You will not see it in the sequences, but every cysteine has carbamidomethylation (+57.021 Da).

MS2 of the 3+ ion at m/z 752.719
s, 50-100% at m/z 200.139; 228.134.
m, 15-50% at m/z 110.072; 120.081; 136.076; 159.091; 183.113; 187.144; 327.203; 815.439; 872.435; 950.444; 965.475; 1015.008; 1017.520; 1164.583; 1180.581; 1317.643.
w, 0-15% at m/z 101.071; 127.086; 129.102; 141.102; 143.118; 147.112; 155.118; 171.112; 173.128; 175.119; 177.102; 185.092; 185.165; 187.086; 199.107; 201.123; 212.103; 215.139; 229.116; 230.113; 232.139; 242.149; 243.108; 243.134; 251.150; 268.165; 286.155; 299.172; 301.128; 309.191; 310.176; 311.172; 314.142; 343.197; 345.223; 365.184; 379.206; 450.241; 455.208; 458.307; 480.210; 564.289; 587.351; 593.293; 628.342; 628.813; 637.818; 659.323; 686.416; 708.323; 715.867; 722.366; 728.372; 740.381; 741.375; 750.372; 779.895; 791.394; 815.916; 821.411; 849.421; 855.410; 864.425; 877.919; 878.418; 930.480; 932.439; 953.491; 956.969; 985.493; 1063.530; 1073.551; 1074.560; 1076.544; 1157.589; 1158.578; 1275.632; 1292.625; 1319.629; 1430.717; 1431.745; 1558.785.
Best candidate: no peptide assigned

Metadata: The sample was obtained from Mus musculus. Sample conditions: genotype: wild type; material: bladder; extract: integral membrane fraction (carbonate-extracted); time: adult. Peptides were generated by digestion with trypsin.